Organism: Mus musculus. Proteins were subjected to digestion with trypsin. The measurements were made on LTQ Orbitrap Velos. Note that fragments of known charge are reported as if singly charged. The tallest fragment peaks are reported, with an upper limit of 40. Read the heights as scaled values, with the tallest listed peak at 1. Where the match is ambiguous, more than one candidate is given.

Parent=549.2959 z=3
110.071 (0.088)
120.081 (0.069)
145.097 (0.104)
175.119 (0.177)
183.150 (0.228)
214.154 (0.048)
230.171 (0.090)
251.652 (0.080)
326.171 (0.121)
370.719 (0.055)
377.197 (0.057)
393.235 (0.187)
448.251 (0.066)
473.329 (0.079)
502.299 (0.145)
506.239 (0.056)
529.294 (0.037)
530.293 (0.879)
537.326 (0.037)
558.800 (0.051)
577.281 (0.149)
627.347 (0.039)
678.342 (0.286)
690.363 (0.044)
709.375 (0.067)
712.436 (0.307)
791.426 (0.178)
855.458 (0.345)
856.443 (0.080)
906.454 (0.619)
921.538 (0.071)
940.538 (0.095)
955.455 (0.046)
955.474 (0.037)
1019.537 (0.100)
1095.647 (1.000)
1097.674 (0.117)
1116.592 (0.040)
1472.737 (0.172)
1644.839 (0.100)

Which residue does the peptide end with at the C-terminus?
The residue is arginine (R).

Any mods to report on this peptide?
Yes. On the peptide: a TMT 6/10/11-plex tag on the N-terminus.

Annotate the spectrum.
175.119 = y(1) +R | 448.251 = y(4) +SVS | 678.342 = y(6) +ET | 791.426 = y(7) +I | 906.454 = y(8) +D | 1019.537 = y(9) +I | 1116.592 = y(10) +P | 558.800 = y(10)^2 | 393.235 = b(1) +[+229.1629]-Y | 530.293 = b(2) +H | 627.347 = b(3) +P | 370.719 = b(4)^2 +I | 855.458 = b(5) +D | 502.299 = a(2) | 326.171 = int(PID) | 110.071 = Imm-H | 230.171 = intact tag

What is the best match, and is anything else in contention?
[+229.1629]-YHPIDIETSVSR
Assignment confidence: 0.99

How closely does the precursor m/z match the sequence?
The expected m/z is 549.2964, making the error -0.9 ppm.

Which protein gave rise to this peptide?
Disco-interacting protein 2 homolog B (Dip2b, Q3UH60), residues 1472 to 1483.